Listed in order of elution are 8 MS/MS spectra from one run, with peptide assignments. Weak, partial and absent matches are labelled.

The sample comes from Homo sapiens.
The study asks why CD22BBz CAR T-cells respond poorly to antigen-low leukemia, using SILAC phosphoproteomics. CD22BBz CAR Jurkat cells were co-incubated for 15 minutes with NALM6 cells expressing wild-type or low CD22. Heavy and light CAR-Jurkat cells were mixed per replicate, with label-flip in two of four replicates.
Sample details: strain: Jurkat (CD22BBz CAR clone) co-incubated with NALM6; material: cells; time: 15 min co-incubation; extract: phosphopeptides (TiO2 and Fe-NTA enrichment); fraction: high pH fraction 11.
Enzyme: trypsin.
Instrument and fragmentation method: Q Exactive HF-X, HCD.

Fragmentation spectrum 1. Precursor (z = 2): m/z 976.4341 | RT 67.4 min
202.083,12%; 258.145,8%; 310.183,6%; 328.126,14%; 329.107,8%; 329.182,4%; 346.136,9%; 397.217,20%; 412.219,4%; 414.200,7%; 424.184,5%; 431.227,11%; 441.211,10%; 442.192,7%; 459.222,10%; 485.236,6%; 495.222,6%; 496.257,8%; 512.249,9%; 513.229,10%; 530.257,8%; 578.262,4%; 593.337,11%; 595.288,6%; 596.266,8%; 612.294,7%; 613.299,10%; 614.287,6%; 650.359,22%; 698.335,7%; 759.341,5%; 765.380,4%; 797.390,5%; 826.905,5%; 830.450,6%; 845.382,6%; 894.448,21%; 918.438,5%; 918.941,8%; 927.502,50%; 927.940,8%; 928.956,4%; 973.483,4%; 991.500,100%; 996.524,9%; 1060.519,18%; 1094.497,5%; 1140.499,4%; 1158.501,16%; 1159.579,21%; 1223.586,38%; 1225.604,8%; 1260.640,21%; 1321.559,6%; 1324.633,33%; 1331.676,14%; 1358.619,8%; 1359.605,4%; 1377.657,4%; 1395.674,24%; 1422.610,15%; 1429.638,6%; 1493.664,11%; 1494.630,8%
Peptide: SNSGLATYS[Phospho]PPM[Oxidation]GPVSER[Label:13C(6)]
How sure: 99%
Not ruled out: none in contention
Share of listed intensity explained: 76%
Precursor neutral mass: 1950.854 Da
Ion assignments:
y9: 991.500
y9-CH4SO: 927.502
y11-H3PO4: 1223.586
y12-H3PO4: 1324.633
y13-H3PO4: 1395.674
y6: 650.359
y8: 894.448
y3: 397.217
y10-H3PO4: 1060.519
y10: 1158.501
y12: 1422.610
b4-H2O: 328.126
b2: 202.083
a5: 431.227
y13: 1493.664
y5: 593.337
b6-NH3: 513.229
b5: 459.222
b7-H2O: 613.299
b5-H2O: 441.211
b4: 346.136
b6-H2O: 512.249
y9^2: 496.257
b6: 530.257
internal-SGL: 258.145
b4-NH3: 329.107
b14-H3PO4: 1358.619
b5-NH3: 442.192
y11-H3PO4^2: 612.294
y13-H3PO4^2: 698.335
y8-CH4SO: 830.450
y11: 1321.559
y2: 310.183
b7-NH3: 614.287
y10-CH4SO: 1094.497
y16-H3PO4^2: 826.905
y7: 797.390
y10-H2O: 1140.499
y9-H2O: 973.483
internal-SGLA: 329.182

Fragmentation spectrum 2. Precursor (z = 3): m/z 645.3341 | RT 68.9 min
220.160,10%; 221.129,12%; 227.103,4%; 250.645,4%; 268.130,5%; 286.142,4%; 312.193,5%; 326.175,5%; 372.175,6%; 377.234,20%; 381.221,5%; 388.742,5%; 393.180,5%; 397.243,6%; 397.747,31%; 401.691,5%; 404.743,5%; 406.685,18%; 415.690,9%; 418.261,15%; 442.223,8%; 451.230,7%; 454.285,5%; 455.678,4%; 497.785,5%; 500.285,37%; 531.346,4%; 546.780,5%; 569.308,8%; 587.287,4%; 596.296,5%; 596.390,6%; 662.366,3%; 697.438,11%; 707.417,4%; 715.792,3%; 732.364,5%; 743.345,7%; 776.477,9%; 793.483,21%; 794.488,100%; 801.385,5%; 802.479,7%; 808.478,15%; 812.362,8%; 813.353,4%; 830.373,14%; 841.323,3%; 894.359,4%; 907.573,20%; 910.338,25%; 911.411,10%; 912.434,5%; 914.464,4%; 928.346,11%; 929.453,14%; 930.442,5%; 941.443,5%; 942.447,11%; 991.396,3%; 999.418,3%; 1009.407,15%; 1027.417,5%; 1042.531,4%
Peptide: T[Phospho]PLSQSM[Oxidation]SVLPTSK[Label:2H(4)]PEK[Label:2H(4)]
How sure: 40%
Not ruled out: TPLSQS[Phospho]M[Oxidation]SVLPTSK[Label:2H(4)]PEK[Label:2H(4)] - 30%; TPLS[Phospho]QSM[Oxidation]SVLPTSK[Label:2H(4)]PEK[Label:2H(4)] - 25%
The site of the modification is ambiguous.
Precursor neutral mass: 1932.980 Da
Ion assignments (best match):
y7: 794.488
y7^2: 397.747
b8-H2O: 910.338
y3: 377.234
y8: 907.573
b9-H2O: 1009.407
internal-PTSK[Label:2H(4)]: 418.261
b8-H3PO4: 830.373
b9-H3PO4: 929.453
b8: 928.346
y6: 697.438
internal-SK[Label:2H(4)]: 220.160
y7-H2O: 776.477
b7-H3PO4: 743.345
y5: 596.390
internal-SVLP: 397.243
y7-H2O^2: 388.742
b9: 1027.417
internal-LPT: 312.193
internal-PTS-H2O: 268.130
b6-H3PO4: 596.296
y8^2: 454.285
b10-H3PO4: 1042.531
internal-PTS: 286.142
internal-PE: 227.103
b7: 841.323
a9: 999.418

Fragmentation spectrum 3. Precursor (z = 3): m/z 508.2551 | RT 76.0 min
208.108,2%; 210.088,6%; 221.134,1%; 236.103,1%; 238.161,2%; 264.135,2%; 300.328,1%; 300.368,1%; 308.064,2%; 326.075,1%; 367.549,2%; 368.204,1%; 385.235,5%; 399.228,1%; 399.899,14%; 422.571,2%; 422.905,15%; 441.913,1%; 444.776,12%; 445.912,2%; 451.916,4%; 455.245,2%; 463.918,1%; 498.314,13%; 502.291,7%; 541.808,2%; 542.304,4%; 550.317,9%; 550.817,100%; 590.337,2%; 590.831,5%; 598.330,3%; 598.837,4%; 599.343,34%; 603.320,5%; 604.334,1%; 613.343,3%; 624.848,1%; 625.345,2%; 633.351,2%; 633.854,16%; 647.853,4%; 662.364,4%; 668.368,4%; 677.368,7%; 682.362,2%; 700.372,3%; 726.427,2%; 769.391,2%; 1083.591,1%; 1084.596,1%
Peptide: ASS[Phospho]PPDR[Label:13C(6)]IDIFGR[Label:13C(6)]
How sure: 98%
Not ruled out: none in contention
Share of listed intensity explained: 74%
Precursor neutral mass: 1521.743 Da
Ion assignments:
y9^2: 550.817
y10^2: 599.343
y11-H3PO4^2: 633.854
y10^3: 399.899
y4: 498.314
y7^2: 444.776
y8^2: 502.291
y12-H3PO4^2: 677.368
internal-PDR[Label:13C(6)]ID: 603.320
y10-NH3^2: 590.831
y9-NH3^2: 542.304
internal-PPDR[Label:13C(6)]ID: 700.372
y5: 613.343
y10-H2O^2: 590.337
y2: 238.161
b3-H2O: 308.064
y6: 726.427
y9-H2O^2: 541.808
b3: 326.075
y2-NH3: 221.134
y9-NH3+i: 1084.596
y9-NH3: 1083.591
y3-NH3: 368.204

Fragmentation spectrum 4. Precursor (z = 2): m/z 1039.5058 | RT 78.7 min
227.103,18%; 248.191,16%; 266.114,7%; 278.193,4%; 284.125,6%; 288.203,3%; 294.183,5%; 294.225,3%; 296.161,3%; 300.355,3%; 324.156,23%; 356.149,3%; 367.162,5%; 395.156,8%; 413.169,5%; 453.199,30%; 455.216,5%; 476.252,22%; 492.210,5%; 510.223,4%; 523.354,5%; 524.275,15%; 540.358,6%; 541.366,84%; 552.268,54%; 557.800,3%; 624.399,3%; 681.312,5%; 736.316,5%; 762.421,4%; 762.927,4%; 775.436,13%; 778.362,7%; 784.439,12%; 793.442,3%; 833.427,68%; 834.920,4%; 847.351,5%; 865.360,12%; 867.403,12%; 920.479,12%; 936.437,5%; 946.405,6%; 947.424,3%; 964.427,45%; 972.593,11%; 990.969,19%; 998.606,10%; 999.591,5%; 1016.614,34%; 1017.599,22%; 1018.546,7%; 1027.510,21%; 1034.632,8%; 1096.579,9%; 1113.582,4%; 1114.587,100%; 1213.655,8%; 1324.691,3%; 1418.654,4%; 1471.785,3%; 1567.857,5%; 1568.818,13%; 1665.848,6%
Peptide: EGPEPPEEVPPPTT[Phospho]PPVPK[Label:2H(4)]
How sure: 90%
Not ruled out: EGPEPPEEVPPPT[Phospho]TPPVPK[Label:2H(4)] - 10%
The site of the modification is ambiguous.
Share of listed intensity explained: 70%
Precursor neutral mass: 2076.997 Da
Ion assignments (best match):
y10: 1114.587
y5: 541.366
y15^2: 833.427
internal-PPEEV: 552.268
b9: 964.427
y10-H3PO4: 1016.614
internal-EPPE: 453.199
internal-PEP: 324.156
internal-PE: 227.103
y2: 248.191
y8: 920.479
b8: 865.360
y15-H3PO4^2: 784.439
y10-H2O: 1096.579
y11: 1213.655
b4-H2O: 395.156
b3-H2O: 266.114
b3: 284.125
y15: 1665.848
b7: 736.316
b8-H2O: 847.351
internal-PEEV: 455.216
a9: 936.437
y15-H3PO4: 1567.857
internal-VPP: 294.183
b4: 413.169
b5-H2O: 492.210
b5: 510.223
internal-PEE: 356.149
y10^2: 557.800
y12-H2O: 1324.691
internal-PPT: 296.161
y6-H3PO4: 624.399

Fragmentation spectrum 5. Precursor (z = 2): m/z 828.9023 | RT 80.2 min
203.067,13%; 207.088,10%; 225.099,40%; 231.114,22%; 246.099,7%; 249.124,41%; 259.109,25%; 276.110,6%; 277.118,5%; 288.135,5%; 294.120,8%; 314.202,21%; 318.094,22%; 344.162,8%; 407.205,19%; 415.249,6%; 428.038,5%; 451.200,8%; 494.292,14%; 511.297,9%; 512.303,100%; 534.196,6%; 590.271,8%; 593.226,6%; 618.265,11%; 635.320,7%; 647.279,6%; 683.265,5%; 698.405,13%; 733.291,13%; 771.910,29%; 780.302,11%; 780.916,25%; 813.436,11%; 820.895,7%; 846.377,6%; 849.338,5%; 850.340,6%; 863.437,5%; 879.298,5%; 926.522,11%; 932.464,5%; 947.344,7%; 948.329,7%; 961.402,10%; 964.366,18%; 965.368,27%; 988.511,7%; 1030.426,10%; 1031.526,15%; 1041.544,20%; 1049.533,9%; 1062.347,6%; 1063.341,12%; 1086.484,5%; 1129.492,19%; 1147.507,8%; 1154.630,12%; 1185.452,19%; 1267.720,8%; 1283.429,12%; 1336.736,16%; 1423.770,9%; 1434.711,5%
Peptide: HSS[Phospho]LIDIDSVPTYK via the M+2 peak
How sure: 85%
Not ruled out: anything else - 15%
Share of listed intensity explained: 21%
Precursor neutral mass: 1655.790 Da (M+2 peak)
Ion assignments:
b2: 225.099
b4-H3PO4: 407.205
b10-H2O: 1129.492
b6: 733.291
b5: 618.265
b2-H2O: 207.088
b9-H2O: 1030.426
b8: 961.402
b10-H3PO4: 1049.533
a5: 590.271
b10: 1147.507
b3-H3PO4: 294.120
b6-H3PO4: 635.320
b7: 846.377
b8-H3PO4: 863.437

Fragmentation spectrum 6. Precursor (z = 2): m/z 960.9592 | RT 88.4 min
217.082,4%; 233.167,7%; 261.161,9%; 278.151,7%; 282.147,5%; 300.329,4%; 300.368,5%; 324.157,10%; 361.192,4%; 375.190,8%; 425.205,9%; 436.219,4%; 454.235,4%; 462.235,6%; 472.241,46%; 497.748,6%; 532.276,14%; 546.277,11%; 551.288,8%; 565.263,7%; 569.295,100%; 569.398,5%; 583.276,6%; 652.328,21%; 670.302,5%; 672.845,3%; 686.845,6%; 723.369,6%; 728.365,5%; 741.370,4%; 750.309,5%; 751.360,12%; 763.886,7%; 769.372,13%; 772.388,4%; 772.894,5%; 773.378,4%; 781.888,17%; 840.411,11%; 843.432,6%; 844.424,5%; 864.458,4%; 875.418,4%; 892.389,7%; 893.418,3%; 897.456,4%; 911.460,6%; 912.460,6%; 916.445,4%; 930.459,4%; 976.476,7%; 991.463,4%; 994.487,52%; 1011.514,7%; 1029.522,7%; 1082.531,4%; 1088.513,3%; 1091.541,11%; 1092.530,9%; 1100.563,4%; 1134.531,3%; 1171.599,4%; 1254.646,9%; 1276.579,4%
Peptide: IFPPETSASVAAT[Phospho]PPPSTA
How sure: 99%
Not ruled out: none in contention
Share of listed intensity explained: 51%
Precursor neutral mass: 1919.904 Da
Cleavage: one end was not made by the enzyme
Ion assignments:
y6: 569.295
y5: 472.241
y7-H3PO4: 652.328
internal-PPE: 324.157
internal-PPET: 425.205
b13-H3PO4: 1254.646
b2: 261.161
y4: 375.190
y6-H2O: 551.288
b10-H2O: 1011.514
y9: 892.389
b10: 1029.522
a2: 233.167
internal-PPETSA: 583.276
b9-H2O: 912.460
b8: 843.432
y8-H3PO4: 723.369
y7: 750.309
internal-PPS: 282.147
b9: 930.459
y5-H2O: 454.235
b12: 1171.599
b7: 772.388
y10: 991.463
b11: 1100.563

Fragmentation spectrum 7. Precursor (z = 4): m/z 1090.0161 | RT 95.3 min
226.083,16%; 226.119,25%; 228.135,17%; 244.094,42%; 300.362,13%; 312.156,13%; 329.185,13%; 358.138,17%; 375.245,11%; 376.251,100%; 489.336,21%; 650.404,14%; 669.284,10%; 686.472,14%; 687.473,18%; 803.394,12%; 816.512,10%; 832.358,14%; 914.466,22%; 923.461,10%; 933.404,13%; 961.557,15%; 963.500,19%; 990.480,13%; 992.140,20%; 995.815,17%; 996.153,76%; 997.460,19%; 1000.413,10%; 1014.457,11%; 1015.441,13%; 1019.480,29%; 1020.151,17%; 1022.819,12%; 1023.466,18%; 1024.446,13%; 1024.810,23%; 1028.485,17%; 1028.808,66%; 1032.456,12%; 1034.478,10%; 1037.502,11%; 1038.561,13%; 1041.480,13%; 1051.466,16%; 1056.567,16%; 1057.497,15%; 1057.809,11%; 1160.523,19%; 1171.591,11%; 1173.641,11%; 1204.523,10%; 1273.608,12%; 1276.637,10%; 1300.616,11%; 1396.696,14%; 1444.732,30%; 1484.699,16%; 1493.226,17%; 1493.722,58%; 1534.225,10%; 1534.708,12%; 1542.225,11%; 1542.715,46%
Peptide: NENPVDYTVQIPPSTTYAITPMK[Label:2H(4)]R[Label:13C(6)]PMEEDGEEK[Label:2H(4)]S[Phospho]PS[Phospho]K[Label:2H(4)]
How sure: 20%
Not ruled out: NENPVDYTVQIPPSTTYAIT[Phospho]PMK[Label:2H(4)]R[Label:13C(6)]PMEEDGEEK[Label:2H(4)]S[Phospho]PSK[Label:2H(4)] - 15%; NENPVDYTVQIPPSTTYAIT[Phospho]PMK[Label:2H(4)]R[Label:13C(6)]PMEEDGEEK[Label:2H(4)]SPS[Phospho]K[Label:2H(4)] - 15%; NENPVDYTVQIPPS[Phospho]TTYAITPMK[Label:2H(4)]R[Label:13C(6)]PMEEDGEEK[Label:2H(4)]S[Phospho]PSK[Label:2H(4)] - 10%; anything else - 40%
The site of the modification is ambiguous.
Precursor neutral mass: 4356.035 Da
Ion assignments (best match):
y26^3: 1028.808
y26-H3PO4^2: 1493.722
y26^2: 1542.715
b2: 244.094
b10: 1160.523
b3: 358.138
b2-H2O: 226.083
y24-H3PO4^2: 1396.696
b7: 832.358
b9-NH3: 1015.441
internal-PVD: 312.156
b8: 933.404
b11: 1273.608
b9: 1032.456
b9-H2O: 1014.457
b6: 669.284
y26-NH3^2: 1534.225

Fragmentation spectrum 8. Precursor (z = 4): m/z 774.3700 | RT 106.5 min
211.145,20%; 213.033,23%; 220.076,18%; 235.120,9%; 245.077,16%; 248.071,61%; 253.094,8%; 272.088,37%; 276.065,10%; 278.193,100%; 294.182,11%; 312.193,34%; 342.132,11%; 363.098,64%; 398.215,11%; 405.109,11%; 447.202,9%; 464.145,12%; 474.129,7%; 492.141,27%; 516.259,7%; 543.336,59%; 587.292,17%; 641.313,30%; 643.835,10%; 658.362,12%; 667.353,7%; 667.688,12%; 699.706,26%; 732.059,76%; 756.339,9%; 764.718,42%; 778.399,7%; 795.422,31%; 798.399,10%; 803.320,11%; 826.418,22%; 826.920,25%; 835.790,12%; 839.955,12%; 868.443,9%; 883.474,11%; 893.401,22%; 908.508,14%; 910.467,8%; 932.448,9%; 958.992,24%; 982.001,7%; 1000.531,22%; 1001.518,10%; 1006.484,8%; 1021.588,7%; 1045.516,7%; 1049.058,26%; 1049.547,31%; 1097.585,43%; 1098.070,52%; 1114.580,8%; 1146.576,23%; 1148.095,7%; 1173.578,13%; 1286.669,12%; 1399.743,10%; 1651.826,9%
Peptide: SC[Carbamidomethyl]DEPLTPPPHSPTSMLQLIHDPVS[Phospho]PR[Label:13C(6)]
How sure: 99%
Not ruled out: none in contention
Share of listed intensity explained: 64%
Precursor neutral mass: 3093.451 Da
Ion assignments:
y2: 278.193
b3: 363.098
b2: 248.071
y5-H3PO4: 543.336
y20-H3PO4^2: 1097.585
y20^3: 764.718
internal-PLT: 312.193
y7-H3PO4: 795.422
y5: 641.313
b4: 492.141
y19-H3PO4^2: 1049.058
y20^2: 1146.576
y18-H3PO4^2: 1000.531
y7: 893.401
internal-PL: 211.145
a2: 220.076
internal-DE: 245.077
y8-H3PO4: 908.508
a4: 464.145
y6-H3PO4: 658.362
y15-H3PO4^2: 839.955
internal-DEP: 342.132
b7: 803.320
internal-PLT-H2O: 294.182
y16-H3PO4^2: 883.474
y7-H3PO4^2: 398.215
internal-C[Carbamidomethyl]DE: 405.109
y21^3: 798.399
internal-C[Carbamidomethyl]D: 276.065
internal-PH: 235.120
y6: 756.339
y7^2: 447.202
y23^3: 868.443
internal-HD: 253.094
y8: 1006.484
y9-H3PO4: 1021.588
internal-PPPHS: 516.259
b4-H2O: 474.129